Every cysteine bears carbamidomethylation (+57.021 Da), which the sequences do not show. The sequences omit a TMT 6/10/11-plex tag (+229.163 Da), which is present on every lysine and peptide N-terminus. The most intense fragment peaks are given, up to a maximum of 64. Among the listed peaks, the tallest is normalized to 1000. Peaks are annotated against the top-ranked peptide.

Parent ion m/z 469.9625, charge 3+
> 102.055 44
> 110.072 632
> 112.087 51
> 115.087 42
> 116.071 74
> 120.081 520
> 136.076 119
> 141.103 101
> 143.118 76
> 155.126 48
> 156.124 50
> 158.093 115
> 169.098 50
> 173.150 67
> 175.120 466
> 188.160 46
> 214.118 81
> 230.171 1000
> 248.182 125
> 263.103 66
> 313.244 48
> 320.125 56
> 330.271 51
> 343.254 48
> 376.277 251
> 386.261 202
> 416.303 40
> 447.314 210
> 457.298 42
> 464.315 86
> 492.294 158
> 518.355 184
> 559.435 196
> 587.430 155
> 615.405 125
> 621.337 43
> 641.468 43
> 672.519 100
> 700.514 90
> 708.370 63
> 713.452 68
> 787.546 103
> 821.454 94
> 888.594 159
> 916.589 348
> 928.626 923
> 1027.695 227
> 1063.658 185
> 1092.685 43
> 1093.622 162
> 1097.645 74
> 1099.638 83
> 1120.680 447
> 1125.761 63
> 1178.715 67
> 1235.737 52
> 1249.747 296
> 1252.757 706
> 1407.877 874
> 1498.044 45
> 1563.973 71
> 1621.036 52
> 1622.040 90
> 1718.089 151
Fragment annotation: 175.120 y1; 492.294 y4; 621.337 y5; 708.370 y6; 821.454 y7; 587.430 b1; 700.514 b2; 787.546 b3; 916.589 b4; 1063.658 b5; 1120.680 b6; 158.093 y1-NH3; 559.435 a1; 672.519 a2; 888.594 a4; 1092.685 a6; 1407.877 precursor; 102.055 immonium E; 112.087 immonium R-NH3; 120.081 immonium F; 230.171 tag ion
Peptide call: KLSEFGIR, 99%
Modified residues: only the fixed ones | Monoisotopic mass: 1406.8651 Da | Intensity explained: 46% | Source protein: SUMO-activating enzyme subunit 2 (UBA2, Q9UBT2) | Location: 505-512 | Neutral mass: 1406.866 Da

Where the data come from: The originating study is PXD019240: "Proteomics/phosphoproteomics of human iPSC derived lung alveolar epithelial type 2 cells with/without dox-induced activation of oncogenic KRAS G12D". Species sampled: Homo sapiens. Digestion: trypsin. MS instrument: Q Exactive HF-X. Note that fragments of known charge are reported as if singly charged.